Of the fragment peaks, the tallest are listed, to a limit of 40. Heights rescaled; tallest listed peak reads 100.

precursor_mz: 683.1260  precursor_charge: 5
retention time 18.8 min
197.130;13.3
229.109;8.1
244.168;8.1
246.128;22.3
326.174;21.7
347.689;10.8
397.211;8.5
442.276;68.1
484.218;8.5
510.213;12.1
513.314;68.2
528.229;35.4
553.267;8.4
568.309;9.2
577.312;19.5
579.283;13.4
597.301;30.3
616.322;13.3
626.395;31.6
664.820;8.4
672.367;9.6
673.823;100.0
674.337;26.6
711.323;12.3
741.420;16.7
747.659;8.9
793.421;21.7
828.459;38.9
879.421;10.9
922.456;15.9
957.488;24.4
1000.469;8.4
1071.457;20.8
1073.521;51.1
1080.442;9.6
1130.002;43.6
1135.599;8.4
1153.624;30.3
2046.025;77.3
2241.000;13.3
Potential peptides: {"SGTHTLPVEQGDM[Oxidation]QGHFSM[Oxidation]SVPVESDIAPVAR": "high, 90%"}
Formula: C144H227N41O51S2 | Precursor error: +1.9 ppm | Bonds covered: 12 of 31 | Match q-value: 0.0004 | Protein match: Alpha-2-macroglobulin (A2M, Q7SIH1) | Location: 508-539 | Taxon: Bos taurus | Neutral mass: 3410.594 Da
Ions assigned: 513.314 is y5, 442.276 is y4, 1130.002 is b21++, 828.459 is y8, 528.229 is int PVESD, 626.395 is y6, 597.301 is b6, 1153.624 is y11, 957.488 is y9, 793.421 is b8, 1071.457 is b20-H2O++, 577.312 is y11++, 741.420 is y7, 922.456 is b9, 579.283 is b6-H2O, 2241.000 is b21-H2O, 197.130 is int PV, 1080.442 is b20++, 568.309 is y11-H2O++, 484.218 is b5, 397.211 is b8++, 1135.599 is y11-H2O

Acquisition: enzyme=trypsin. The instrument was TripleTOF 5600.